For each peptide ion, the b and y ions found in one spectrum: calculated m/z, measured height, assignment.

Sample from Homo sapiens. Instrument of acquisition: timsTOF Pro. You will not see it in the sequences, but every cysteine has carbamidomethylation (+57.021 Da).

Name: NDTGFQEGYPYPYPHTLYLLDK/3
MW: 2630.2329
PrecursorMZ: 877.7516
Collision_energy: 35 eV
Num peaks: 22
331.125 51 b3
488.308 79 y4
535.215 45 b5
550.311 100 y9^2
631.843 60 y10^2
663.273 44 b6
680.369 53 y11^2
761.901 46 y12^2
792.316 55 b7
810.427 66 y13^2
849.337 18 b8
891.959 65 y14^2
920.469 60 y15^2
984.991 35 y16^2
1012.401 19 b9
1049.020 75 y17^2
1099.615 47 y9
1122.554 20 y18^2
1151.065 75 y19^2
1201.589 17 y20^2
1272.517 8 b11
1359.731 21 y11

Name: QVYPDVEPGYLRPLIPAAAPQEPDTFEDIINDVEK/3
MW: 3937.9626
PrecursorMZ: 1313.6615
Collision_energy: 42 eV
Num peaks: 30
228.134 42 b2
391.198 43 b3
603.277 46 b5
604.294 39 y5
702.346 27 b6
717.378 38 y6
767.867 39 y13^2
830.462 31 y7
831.388 52 b7
832.388 14 y14^2
919.496 14 b16^2
944.944 100 y16^2
945.489 35 y8
980.463 30 y17^2
990.533 23 b18^2
1026.052 15 b19^2
1074.531 28 y9
1100.026 80 y20^2
1148.526 28 b10
1156.568 26 y21^2
1203.129 14 b22^2
1251.655 40 b23^2
1261.610 25 b11
1261.637 29 y23^2
1309.168 24 b24^2
1322.647 14 y11
1497.748 27 b27^2
1554.798 35 y28^2
1555.261 14 b28^2
1619.319 24 y29^2

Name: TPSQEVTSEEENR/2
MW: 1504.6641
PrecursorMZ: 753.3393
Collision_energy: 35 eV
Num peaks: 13
286.140 99 b3
414.198 60 b4
418.204 35 y3
543.241 52 b5
642.309 65 b6
676.290 73 y5
743.357 73 b7
763.322 65 y6
830.389 35 b8
864.369 56 y7
963.438 100 y8
1088.474 12 b10
1092.480 76 y9

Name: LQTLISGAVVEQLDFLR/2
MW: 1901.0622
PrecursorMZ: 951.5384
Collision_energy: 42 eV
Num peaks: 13
343.198 74 b3
456.282 68 b4
550.298 54 y4
569.366 63 b5
656.398 17 b6
784.456 74 b8
883.525 80 b9
920.484 49 y7
982.593 35 b10
1118.620 100 y9
1239.694 38 b12
1246.679 32 y11
1333.711 43 y12